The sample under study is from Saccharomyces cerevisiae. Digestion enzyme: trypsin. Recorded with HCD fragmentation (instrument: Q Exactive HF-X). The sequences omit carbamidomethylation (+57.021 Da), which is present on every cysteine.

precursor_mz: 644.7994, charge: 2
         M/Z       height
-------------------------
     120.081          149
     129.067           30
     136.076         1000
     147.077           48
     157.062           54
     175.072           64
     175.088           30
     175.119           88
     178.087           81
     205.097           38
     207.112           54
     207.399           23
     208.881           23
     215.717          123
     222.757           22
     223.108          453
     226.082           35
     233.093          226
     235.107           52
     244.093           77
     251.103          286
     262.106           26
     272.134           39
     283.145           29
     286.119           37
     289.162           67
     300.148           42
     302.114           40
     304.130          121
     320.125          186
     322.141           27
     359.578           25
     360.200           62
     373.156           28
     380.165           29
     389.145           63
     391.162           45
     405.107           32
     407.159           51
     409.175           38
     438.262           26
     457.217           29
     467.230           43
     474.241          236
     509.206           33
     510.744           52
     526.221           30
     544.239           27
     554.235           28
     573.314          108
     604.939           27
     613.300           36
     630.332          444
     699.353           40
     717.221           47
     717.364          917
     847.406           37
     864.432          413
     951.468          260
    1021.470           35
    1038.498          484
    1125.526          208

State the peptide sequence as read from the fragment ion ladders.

The uncharged mass of the precursor at m/z 644.7994 (2+) is 1287.584 Da.

y series (read from the C-terminus; start 19.018, water plus a proton):
y1 175.119: +156.101 = R
y2 289.162: +114.043 = N
y3 360.200: +71.038 = A
y4 474.241: +114.041 = N
y5 573.314: +99.073 = V
y6 630.332: +57.018 = G
y7 717.364: +87.032 = S
y8 864.432: +147.068 = F
y9 951.468: +87.036 = S
y10 1038.498: +87.030 = S
y11 1125.526: +87.028 = S
Gap from the last y ion to MH+: 163.07 = Y

Sequence matched: YSSSFSGVNANR (theoretical mass 1287.584 Da).

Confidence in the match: 99%
Peak labels: F immonium (120.081), Y immonium (136.076), int SS-CO (147.077), int SS-H2O (157.062), int SS (175.072), y1 (175.119), int SF-CO (207.112), a2 (223.108), b2-H2O (233.093), int SF (235.107), b2 (251.103), y2-NH3 (272.134), y2 (289.162), int SSF-H2O (304.130), b3-H2O (320.125), int SSF (322.141), y3 (360.200), b4-H2O (407.159), int SSSF (409.175), y4-NH3 (457.217), y9-H2O²⁺ (467.230), y4 (474.241), y10-H2O²⁺ (510.744), y5 (573.314), y6-NH3 (613.300), y6 (630.332), y7-H2O (699.353), y7 (717.364), y8-NH3 (847.406), y8 (864.432), y9 (951.468), y10-NH3 (1021.470), y10 (1038.498), y11 (1125.526)